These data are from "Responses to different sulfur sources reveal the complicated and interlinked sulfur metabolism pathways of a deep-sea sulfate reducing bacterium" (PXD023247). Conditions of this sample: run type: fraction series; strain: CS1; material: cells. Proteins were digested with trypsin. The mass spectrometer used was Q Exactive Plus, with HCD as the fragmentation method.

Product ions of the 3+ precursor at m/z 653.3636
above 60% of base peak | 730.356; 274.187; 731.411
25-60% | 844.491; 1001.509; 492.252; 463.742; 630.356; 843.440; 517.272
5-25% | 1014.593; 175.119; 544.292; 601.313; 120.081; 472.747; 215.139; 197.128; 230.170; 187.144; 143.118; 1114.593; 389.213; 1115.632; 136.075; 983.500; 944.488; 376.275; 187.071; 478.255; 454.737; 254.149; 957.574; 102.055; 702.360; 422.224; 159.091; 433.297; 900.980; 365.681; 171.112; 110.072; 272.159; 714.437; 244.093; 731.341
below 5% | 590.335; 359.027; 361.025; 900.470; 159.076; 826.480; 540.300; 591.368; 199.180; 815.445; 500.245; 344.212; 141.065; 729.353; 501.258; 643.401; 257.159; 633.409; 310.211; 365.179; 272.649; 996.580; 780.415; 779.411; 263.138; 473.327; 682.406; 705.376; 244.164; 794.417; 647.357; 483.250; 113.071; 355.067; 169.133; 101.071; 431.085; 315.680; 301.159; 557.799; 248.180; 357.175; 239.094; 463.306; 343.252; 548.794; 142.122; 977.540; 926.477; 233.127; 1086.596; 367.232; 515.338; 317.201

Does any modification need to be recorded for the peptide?
Yes. On the peptide: a TMT 6/10/11-plex tag on the N-terminus.

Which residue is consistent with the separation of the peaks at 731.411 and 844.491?
The two peaks differ by 113.080; this matches leucine or isoleucine (L/I), residue mass 113.084.

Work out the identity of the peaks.
175.119: y1 +R
274.187: y2 +V
389.213: y3 +D
517.272: y4 +Q
630.356: y5 +I
315.680: y5(2+)
731.411: y6 +T
844.491: y7 +L
957.574: y8 +I
1014.593: y9 +G
1115.632: y10 +T
344.212: b1 +[+229.1629]-N
544.292: b3 +EA
601.313: b4 +G
730.356: b5 +E
843.440: b6 +L
944.488: b7 +T
1001.509: b8 +G
1114.593: b9 +I
257.159: y2-NH3
500.245: y4-NH3
826.480: y7-H2O
996.580: y9-H2O
926.477: b7-H2O
983.500: b8-H2O
702.360: a5
815.445: a6
1086.596: a9
647.357: prec-H2O(3+)
141.065: internal TG-H2O
143.118: internal GI-CO
159.076: internal TG
171.112: internal GI
187.071: internal GE
187.144: internal LT-CO
197.128: internal LT-H2O
215.139: internal LT
244.093: internal QD
254.149: internal LTG-H2O
272.159: internal LTG
357.175: internal IQD
101.071: immonium Q
102.055: immonium E
230.170: whole tag

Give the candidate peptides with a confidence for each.
[+229.1629]-NEAGELTGILTIQDVR
Certainty: 0.99
Next best: none

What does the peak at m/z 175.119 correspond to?
The signal at m/z 175.119 corresponds to y1, namely the last residue (R), charge 1+.

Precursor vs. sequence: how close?
+0.3 ppm, based on a calculated m/z of 653.3634.

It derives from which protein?
Chloride channel protein (DQK91_03190, A0A6P1ZMN5), residues 508 to 523.

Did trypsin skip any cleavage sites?
Count: 0.